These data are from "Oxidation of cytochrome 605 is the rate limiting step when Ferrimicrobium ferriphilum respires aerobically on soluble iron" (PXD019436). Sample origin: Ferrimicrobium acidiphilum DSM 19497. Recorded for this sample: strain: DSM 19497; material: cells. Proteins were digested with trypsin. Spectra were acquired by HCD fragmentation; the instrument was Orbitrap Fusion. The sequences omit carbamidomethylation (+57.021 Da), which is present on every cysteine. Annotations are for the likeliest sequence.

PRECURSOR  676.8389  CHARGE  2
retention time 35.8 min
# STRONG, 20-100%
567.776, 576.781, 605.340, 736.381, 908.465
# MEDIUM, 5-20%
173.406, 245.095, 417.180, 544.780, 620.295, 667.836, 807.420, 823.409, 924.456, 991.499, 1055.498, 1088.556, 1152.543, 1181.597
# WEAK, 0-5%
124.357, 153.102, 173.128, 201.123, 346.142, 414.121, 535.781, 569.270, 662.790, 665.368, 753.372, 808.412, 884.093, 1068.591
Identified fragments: a2 (173.128), b2 (201.123), PM[Oxidation] internal (245.095), PM[Oxidation]T internal (346.142), PM[Oxidation]TA internal (417.180), y10-CH4SO++ (544.780), y10-H2O++ (567.776), y10++ (576.781), y5 (605.340), y11++ (620.295), precursor-H2O++ (667.836), y6 (736.381), y7 (807.420), y8 (908.465), y9-CH4SO (991.499), y9 (1055.498), y10-CH4SO (1088.556), y10 (1152.543)
Best match: LSPM[Oxidation]TAMPSFVR
P(correct): 99%
Matched intensity: 83% | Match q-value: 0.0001 | From protein: Uncharacterized protein (FEAC_24890, A0A0D8FRP0) | Protein positions: 204-215 | Measured neutral mass: 1351.663 Da | Order not shown by the fragments: P8-R12